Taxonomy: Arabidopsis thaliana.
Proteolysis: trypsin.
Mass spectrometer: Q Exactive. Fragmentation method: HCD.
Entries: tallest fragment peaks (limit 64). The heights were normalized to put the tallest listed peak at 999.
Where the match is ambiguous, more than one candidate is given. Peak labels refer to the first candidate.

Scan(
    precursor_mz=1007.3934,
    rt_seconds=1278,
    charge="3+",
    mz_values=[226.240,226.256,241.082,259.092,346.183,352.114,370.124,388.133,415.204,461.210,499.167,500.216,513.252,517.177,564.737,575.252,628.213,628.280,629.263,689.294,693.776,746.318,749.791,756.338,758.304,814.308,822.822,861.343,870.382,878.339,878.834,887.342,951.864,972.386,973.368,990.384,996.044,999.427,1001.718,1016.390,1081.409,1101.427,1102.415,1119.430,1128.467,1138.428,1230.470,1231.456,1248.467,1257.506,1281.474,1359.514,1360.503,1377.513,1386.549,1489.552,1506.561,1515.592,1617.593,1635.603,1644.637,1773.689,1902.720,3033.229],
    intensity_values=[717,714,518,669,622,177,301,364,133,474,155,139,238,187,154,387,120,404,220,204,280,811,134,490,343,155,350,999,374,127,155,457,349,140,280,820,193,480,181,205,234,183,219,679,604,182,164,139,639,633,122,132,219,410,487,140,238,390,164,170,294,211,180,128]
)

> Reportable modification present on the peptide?
Negative.

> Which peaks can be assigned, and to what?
{"346.183": "y3+ +GNR", "513.252": "b4+", "628.280": "b5+ +D", "756.338": "b6+ +Q", "870.382": "b7+ +N", "999.427": "b8+ +E", "500.216": "b8++", "1128.467": "b9+ +E", "564.737": "b9++", "1257.506": "b10+ +E", "629.263": "b10++", "1386.549": "b11+ +E", "693.776": "b11++", "1515.592": "b12+ +E", "758.304": "b12++", "1644.637": "b13+ +E", "822.822": "b13++", "1773.689": "b14+ +E", "887.342": "b14++", "1902.720": "b15+ +E", "951.864": "b15++", "1016.390": "b16++ +E", "1138.428": "b18++ +ED", "1101.427": "y10-NH3+", "1230.470": "y11-NH3+", "1359.514": "y12-NH3+", "1617.593": "y14-NH3+", "749.791": "b12-NH3++", "814.308": "b13-NH3++", "878.339": "b14-H2O++", "878.834": "b14-NH3++", "1001.718": "p-NH3+++", "241.082": "int(EE-H2O)", "259.092": "int(EE)", "370.124": "int(EEE-H2O)", "388.133": "int(EEE)", "517.177": "int(EEEE)"}

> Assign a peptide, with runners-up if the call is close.
RQNNDQNEEEEEEEEEEDGNNNGNR
Confidence: secure, 99%
Close rivals: none

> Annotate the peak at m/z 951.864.
The ion b15++ gives the peak at m/z 951.864; it corresponds to the first 15 residues (RQNNDQNEEEEEEEE), charge 2+.